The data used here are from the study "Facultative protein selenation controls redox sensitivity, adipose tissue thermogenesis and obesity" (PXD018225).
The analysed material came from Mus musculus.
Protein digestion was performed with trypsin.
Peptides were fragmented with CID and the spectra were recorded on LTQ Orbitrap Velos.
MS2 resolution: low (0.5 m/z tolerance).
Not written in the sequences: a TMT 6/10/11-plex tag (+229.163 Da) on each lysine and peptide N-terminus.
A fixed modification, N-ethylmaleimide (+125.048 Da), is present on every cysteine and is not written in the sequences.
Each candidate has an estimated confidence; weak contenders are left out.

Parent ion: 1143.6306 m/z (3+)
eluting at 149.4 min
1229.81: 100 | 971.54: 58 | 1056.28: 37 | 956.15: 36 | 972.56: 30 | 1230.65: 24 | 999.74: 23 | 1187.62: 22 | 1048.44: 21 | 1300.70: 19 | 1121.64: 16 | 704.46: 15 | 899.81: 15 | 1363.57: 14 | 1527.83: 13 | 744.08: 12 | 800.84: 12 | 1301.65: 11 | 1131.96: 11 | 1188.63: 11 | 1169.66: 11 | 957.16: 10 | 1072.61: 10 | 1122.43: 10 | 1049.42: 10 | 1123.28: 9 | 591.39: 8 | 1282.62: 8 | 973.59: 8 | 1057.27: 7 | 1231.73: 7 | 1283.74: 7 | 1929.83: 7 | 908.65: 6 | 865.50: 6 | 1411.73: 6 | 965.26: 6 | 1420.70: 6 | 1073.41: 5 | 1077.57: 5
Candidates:
1. FMCAQLPNQVLESISIIDTPGILSGAK 90%
Modifications: only the fixed ones
Calculated monoisotopic mass: 3427.8501 Da
Precursor mass error: +5.8 ppm
Intensity explained: 76%
Cleavages seen: 10 of 26
Source protein: EH domain-containing protein 2 (Ehd2, Q8BH64)
Position in protein: 136-162
Taxon: Mus musculus
Neutral mass: 3427.870 Da
Peaks accounted for: 591.39: y4, 704.46: y5, 744.08: b10++, 908.65: b13++, 956.15: b14-H2O++, 965.26: b14++, 971.54: y8, 972.56: y8 isotope, 999.74: b15-H2O++, 1048.44: b6, 1049.42: b6 isotope, 1056.28: b16-H2O++, 1072.61: y9, 1073.41: y9 isotope, 1077.57: y19-NH3++, 1121.64: b17++, 1169.66: y10-H2O, 1187.62: y10, 1188.63: y10 isotope, 1229.81: b19++, 1282.62: y11-H2O, 1300.70: y11, 1301.65: y11 isotope, 1363.57: b22++